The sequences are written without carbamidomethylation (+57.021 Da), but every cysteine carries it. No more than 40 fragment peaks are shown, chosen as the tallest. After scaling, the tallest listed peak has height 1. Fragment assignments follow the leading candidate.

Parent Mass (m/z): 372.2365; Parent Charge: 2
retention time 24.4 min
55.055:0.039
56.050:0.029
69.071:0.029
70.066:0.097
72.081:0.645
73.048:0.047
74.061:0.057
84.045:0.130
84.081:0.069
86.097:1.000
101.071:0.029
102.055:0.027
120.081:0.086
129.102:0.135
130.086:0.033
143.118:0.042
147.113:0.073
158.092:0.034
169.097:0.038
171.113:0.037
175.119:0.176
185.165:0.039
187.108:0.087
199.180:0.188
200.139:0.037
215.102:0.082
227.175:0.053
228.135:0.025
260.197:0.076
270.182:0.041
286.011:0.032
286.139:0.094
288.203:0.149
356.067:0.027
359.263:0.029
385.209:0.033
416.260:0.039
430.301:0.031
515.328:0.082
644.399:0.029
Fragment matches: 147.113: y1 +K | 260.197: y2 +L | 359.263: y3 +V | 430.301: y4 +A | 644.399: y6 +DV | 215.102: b2 +VD | 385.209: b4 +VA | 129.102: y1-H2O | 130.086: y1-NH3 | 187.108: a2 | 143.118: VA-CO internal | 171.113: VA internal | 270.182: VAV internal | 286.139: DVA internal | 72.081: imm(V) | 84.081: imm(K-NH3) | 86.097: imm(L/I)
Match: VDVAVLK [probable, 95%]
Modified residues: none
Chemical formula: C34H62N8O10
Explained intensity: 63%
Neutral mass: 742.458 Da
Residues the ladder does not order: none

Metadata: The material is from Homo sapiens. Experimental condition: strain: HEK293T; material: cells; treatment: paclitaxel (mitotic arrest); time: mitosis; medium: DMEM with 10% fetal bovine serum; extract: anti-FLAG immunoprecipitation, in-gel digest. The proteins were cleaved with trypsin. Measured on Q Exactive HF (HCD).